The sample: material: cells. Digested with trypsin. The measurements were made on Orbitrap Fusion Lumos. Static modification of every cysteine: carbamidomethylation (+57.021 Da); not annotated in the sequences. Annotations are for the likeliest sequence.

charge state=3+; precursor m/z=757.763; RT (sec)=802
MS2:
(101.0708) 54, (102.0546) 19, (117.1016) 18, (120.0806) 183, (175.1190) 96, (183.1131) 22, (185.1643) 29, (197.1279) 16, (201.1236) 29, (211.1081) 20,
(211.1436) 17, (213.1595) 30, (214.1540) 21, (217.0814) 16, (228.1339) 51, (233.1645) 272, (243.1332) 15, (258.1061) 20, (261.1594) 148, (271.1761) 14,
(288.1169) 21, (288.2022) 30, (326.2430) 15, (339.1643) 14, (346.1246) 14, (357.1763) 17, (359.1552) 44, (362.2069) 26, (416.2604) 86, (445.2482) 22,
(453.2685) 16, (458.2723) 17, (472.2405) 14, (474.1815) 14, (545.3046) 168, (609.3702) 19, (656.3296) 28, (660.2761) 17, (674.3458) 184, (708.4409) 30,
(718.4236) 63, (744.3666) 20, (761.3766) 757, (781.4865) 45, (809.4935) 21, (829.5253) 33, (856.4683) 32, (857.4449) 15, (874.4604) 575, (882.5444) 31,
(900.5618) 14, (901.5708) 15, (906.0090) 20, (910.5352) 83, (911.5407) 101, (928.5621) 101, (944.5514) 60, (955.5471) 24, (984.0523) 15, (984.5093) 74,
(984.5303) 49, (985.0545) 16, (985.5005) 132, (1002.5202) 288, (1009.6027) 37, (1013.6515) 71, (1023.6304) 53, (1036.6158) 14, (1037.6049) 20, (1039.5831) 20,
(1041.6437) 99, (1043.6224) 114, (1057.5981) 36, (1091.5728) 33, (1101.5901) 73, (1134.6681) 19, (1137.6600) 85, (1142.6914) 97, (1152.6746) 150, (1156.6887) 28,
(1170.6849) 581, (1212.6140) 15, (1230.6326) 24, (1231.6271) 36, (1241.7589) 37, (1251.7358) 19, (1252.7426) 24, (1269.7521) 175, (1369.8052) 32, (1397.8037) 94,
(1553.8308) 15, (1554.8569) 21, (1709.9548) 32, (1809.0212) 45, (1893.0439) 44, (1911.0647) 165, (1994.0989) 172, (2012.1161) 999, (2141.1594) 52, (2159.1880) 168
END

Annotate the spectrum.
[(101.0708, "imm(Q)"), (102.0546, "imm(E)"), (120.0806, "imm(F)"), (175.1190, "y1"), (183.1131, "TV-H2O internal"), (201.1236, "TV internal"), (211.1436, "PL internal"), (217.0814, "SE internal"), (228.1339, "VQ internal"), (233.1645, "a2"), (243.1332, "IE internal"), (258.1061, "EQ internal"), (261.1594, "b2"), (271.1761, "y2-NH3"), (288.2022, "y2"), (339.1643, "EVQ-H2O internal"), (346.1246, "SEE internal"), (357.1763, "EVQ internal"), (362.2069, "b3"), (416.2604, "y3"), (445.2482, "b4-H2O"), (453.2685, "PLIE internal"), (458.2723, "TTVR internal"), (474.1815, "SEEQ internal"), (545.3046, "y4"), (656.3296, "y5-H2O"), (674.3458, "y5"), (718.4236, "b6"), (761.3766, "y6"), (874.4604, "y7"), (900.5618, "a8"), (901.5708, "a8 M+1"), (911.5407, "b8-NH3"), (928.5621, "b8"), (984.5093, "y8-H2O"), (985.5005, "y8-NH3"), (1002.5202, "y8"), (1013.6515, "a9"), (1023.6304, "b9-H2O"), (1041.6437, "b9"), (1101.5901, "y9"), (1142.6914, "a10"), (1152.6746, "b10-H2O"), (1170.6849, "b10"), (1212.6140, "y10-H2O"), (1230.6326, "y10"), (1231.6271, "y10 M+1"), (1241.7589, "a11"), (1251.7358, "b11-H2O"), (1252.7426, "b11-H2O M+1"), (1269.7521, "b11"), (1397.8037, "b12"), (1709.9548, "y14"), (1809.0212, "y15"), (1893.0439, "y16-NH3"), (1994.0989, "y17-NH3"), (2141.1594, "y18-NH3")]

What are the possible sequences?
* LFTTVRPLIEVQLSEEQIR 99%

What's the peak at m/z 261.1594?
The ion at m/z 261.1594 is b2, corresponding to the first 2 residues (LF), charge 1+.

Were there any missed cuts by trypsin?
No site was missed.